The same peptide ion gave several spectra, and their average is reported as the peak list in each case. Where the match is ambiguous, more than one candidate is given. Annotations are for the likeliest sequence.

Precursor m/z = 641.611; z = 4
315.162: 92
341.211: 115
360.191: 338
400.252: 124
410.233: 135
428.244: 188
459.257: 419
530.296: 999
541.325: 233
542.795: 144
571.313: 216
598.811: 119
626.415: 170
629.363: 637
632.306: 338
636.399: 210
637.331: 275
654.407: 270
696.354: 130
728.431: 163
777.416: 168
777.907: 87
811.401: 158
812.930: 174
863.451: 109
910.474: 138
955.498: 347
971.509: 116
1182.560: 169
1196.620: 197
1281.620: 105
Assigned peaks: 315.16 = b4, 341.21 = int(GGIL), 360.19 = y4, 400.25 = a5, 410.23 = b5-H2O, 428.24 = b5, 459.26 = y5, 530.30 = y6, 541.33 = b6, 598.81 = y13++, 626.42 = a7, 629.36 = y7, 636.40 = b7-H2O, 637.33 = y20+++, 654.41 = b7, 728.43 = y8, 777.42 = y16++, 777.91 = y16++ isotope, 812.93 = y17++, 863.45 = y18++, 955.50 = y20++, 971.51 = y11, 1196.62 = y13
Putative peptide: TVGGILLPSTAQTKPQGGEVVAVGAGR
Conf.: 0.99
Mods: none; Chemical formula: C111H191N33O36; Calculated mass: 2562.4129 Da; Residues the ladder does not order: T1-G4, P8-S9, Q12-K14, P15-Q16, G17-E19, G24-R27

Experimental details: The material is from Zea mays. How were the ions fragmented? By CID.